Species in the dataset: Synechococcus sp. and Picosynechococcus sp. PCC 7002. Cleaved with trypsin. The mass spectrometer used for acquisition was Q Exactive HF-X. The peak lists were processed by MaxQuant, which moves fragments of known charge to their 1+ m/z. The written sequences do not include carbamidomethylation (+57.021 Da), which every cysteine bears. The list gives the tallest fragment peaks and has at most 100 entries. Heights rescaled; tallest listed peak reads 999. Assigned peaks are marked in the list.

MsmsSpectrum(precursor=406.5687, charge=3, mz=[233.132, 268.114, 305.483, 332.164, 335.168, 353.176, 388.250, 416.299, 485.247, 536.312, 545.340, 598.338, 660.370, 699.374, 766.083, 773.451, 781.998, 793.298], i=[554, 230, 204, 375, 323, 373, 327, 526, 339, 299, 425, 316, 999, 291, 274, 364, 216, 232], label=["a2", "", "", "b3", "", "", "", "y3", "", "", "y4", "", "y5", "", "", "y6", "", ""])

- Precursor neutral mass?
  Neutral mass: 1216.684 Da; formula: (m/z − 1.00728) × 3.

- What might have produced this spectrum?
  M(+15.99)IALIDEIRK
Est. probability: 99%

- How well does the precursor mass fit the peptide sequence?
  Since the calculated m/z is 406.5689, the error works out to -0.6 ppm.

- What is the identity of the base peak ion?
  For m/z 660.370, the assignment is y5: the last 5 residues (DEIRK), charge 1+.

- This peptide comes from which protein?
  Chorismate synthase (aroC, B1XIM6, Picosynechococcus sp.), residues 193 to 202.